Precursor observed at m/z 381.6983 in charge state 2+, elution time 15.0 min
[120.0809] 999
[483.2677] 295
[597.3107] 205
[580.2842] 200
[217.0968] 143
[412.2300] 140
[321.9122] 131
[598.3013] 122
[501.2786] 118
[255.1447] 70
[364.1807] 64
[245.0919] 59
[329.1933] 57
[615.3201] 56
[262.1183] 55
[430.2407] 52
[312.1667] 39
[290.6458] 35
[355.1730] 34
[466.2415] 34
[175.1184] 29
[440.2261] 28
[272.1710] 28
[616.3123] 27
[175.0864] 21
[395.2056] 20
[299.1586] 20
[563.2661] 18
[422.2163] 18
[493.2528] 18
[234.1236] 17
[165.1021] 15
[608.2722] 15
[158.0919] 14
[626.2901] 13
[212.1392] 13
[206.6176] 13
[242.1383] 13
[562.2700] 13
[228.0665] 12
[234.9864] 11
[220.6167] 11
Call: FNATGPR
Confidence in the match: 99%
Alternative assignments: none
Precursor error: +0.0 ppm
Explained intensity: 69%
Residues the ladder does not order: none
Assignments:
* 120.0809 = immonium F
* 158.0919 = y1-NH3
* 175.1184 = y1
* 206.6176 = y4-H2O++
* 234.1236 = a2
* 242.1383 = y5-H2O++
* 245.0919 = b2-NH3
* 255.1447 = y2-NH3
* 262.1183 = b2
* 272.1710 = y2
* 299.1586 = y6-H2O++
* 312.1667 = y3-NH3
* 329.1933 = y3
* 412.2300 = y4-H2O
* 430.2407 = y4
* 483.2677 = y5-H2O
* 501.2786 = y5
* 597.3107 = y6-H2O
* 615.3201 = y6

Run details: Recorded for this sample: run type: standard. Fragmentation | HCD. No biological sample was used; the peptides were synthesised.